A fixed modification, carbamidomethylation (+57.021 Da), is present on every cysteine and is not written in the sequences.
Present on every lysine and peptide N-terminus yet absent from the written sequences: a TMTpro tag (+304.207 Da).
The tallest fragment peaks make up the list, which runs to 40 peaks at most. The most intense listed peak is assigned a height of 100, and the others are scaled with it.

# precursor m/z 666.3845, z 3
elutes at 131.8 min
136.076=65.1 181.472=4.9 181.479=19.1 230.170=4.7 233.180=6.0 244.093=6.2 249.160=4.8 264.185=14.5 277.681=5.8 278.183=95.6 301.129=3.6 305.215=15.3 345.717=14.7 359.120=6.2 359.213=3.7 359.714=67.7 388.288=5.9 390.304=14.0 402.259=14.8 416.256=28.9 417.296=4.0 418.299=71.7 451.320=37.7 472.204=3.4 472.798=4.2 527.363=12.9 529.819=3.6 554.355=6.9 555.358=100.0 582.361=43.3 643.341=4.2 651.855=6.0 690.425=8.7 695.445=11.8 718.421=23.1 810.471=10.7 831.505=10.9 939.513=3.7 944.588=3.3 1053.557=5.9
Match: IHYLLNEDIMK
Reliability: 99%
Mods: only the fixed ones | Monoisotopic mass: 1996.1313 Da | Precursor mass error: +0.2 ppm | Share of listed intensity explained: 86% | Cleavages seen: 10 of 10 | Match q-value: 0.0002 | Taxon: Mus musculus | Neutral mass: 1996.132 Da | Order not fixed by the main ion series: none
Peak identities: 136.076 is imm Y, 244.093 is int. NE, 278.183 is b2++, 301.129 is int. HY, 305.215 is whole tag, 359.120 is int. NED, 359.714 is b3++, 390.304 is a1, 416.256 is b4++, 418.299 is b1, 451.320 is y1, 472.204 is int. LNED, 472.798 is b5++, 527.363 is a2, 529.819 is b6++, 555.358 is b2, 582.361 is y2, 643.341 is b8-NH3++, 651.855 is b8++, 690.425 is a3, 695.445 is y3, 718.421 is b3, 810.471 is y4, 831.505 is b4, 939.513 is y5, 944.588 is b5, 1053.557 is y6

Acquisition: The study's record names Homo sapiens and Mus musculus. Conditions of this sample: run type: fraction series; material: hippocampus; tmt channels: wild type and Crbn knockout mice (4 each); fraction: 10. Proteins were digested with trypsin. Instrument: Orbitrap Eclipse (fragmentation by HCD).